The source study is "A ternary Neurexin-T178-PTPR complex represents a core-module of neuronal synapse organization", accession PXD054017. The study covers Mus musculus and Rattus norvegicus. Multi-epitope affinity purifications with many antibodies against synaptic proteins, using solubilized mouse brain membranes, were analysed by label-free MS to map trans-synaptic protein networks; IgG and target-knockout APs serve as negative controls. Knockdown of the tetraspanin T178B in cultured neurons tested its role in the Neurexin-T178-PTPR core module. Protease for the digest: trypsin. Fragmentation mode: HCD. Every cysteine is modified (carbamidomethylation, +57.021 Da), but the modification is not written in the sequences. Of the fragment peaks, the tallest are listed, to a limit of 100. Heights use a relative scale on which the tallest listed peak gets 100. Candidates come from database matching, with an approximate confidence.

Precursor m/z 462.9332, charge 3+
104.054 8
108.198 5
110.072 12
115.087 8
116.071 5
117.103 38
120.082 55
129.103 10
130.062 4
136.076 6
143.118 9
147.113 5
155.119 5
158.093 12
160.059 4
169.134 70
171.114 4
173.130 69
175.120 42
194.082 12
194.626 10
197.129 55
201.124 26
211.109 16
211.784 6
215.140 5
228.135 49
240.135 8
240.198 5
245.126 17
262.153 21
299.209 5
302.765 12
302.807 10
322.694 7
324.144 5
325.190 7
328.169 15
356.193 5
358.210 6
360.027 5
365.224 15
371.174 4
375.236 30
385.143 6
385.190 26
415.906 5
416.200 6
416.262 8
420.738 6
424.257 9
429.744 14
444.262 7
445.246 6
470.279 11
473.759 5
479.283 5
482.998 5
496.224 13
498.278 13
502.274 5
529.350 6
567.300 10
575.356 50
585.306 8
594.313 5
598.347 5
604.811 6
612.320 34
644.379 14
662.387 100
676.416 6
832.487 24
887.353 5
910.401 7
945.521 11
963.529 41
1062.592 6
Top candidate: VQPVMGISLSLSR
Conf.: firm, 99%
Modifications: none
Molecular formula: C60H107N17O18S
Intensity explained: 68%
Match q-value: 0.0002
Neutral mass: 1385.778 Da
Peak annotations: 175.120 y(1), 262.153 y(2), 375.236 y(3), 575.356 y(5), 662.387 y(6), 832.487 y(8), 963.529 y(9), 1062.592 y(10), 228.135 b(2), 325.190 b(3), 424.257 b(4), 612.320 b(6), 158.093 y(1)-NH3, 245.126 y(2)-NH3, 358.210 y(3)-NH3, 444.262 y(4)-H2O, 445.246 y(4)-NH3, 644.379 y(6)-H2O, 322.694 y(6)-H2O++, 945.521 y(9)-H2O, 473.759 y(9)-NH3++, 211.109 b(2)-NH3, 594.313 b(6)-H2O, 143.118 internal-GI-CO, 169.134 internal-PV-CO, 171.114 internal-GI, 173.130 internal-IS-CO, 197.129 internal-PV, 201.124 internal-IS, 328.169 internal-PVM, 385.190 internal-PVMG, 498.278 internal-PVMGI, 585.306 internal-PVMGIS, 104.054 imm M